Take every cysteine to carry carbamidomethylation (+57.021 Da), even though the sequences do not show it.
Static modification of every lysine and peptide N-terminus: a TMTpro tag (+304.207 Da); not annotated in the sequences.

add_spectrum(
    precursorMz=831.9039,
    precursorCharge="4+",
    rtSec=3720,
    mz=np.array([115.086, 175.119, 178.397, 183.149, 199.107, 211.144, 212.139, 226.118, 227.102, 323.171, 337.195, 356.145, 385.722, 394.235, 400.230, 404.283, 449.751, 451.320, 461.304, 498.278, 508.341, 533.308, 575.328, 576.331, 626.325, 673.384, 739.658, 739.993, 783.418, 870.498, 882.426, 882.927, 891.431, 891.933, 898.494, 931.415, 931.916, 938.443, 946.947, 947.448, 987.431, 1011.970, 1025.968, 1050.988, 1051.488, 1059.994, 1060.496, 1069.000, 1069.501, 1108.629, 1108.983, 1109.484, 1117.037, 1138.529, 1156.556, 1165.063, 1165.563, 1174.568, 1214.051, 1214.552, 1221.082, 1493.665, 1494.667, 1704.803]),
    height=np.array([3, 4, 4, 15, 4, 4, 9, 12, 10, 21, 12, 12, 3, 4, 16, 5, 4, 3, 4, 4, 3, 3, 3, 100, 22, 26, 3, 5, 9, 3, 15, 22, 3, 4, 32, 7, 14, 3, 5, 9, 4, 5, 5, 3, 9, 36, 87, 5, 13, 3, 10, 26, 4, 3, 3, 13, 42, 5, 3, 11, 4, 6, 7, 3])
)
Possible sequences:
1. VGDPPQPLPEEPMEVQGAERAS[+79.9663]PEPQR | 0.90
Mods: phosphorylation on S22
Error: +1.4 ppm
Bonds covered: 10 of 26
Protein match: Large proline-rich protein BAG6 (BAG6, P46379)
Residues: 943-969
Organism: Homo sapiens
Precursor neutral mass: 3323.586 Da
Interpreted peaks: 175.119 -> y1, 183.149 -> int. PL-CO, 199.107 -> int. PE-CO, 211.144 -> int. PL, 226.118 -> int. PQ, 227.102 -> int. PE, 323.171 -> int. PPQ, 356.145 -> int. PEE, 400.230 -> y3, 404.283 -> b1, 461.304 -> b2, 533.308 -> int. PPQPL, 576.331 -> b3, 626.325 -> y5, 673.384 -> b4, 739.658 -> y19(3+), 739.993 -> y19(3+) iso1, 870.498 -> a6, 882.426 -> y16-H3PO4(2+), 882.927 -> y16-H3PO4(2+) iso1, 898.494 -> b6, 931.415 -> y16(2+), 931.916 -> y16(2+) iso1, 946.947 -> y17-H3PO4(2+), 947.448 -> y17-H3PO4(2+) iso1, 987.431 -> y17-NH3(2+), 1059.994 -> y19-H3PO4(2+), 1060.496 -> y19-H3PO4(2+) iso1, 1108.629 -> b8, 1108.983 -> y19(2+), 1109.484 -> y19(2+) iso1, 1165.063 -> y21-H3PO4(2+), 1214.051 -> y21(2+)

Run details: Source organism: Homo sapiens. The sample: extract: phosphopeptide enrichment (Fe-NTA). The digestion used trypsin. Run on Orbitrap Fusion Lumos, fragmented with HCD.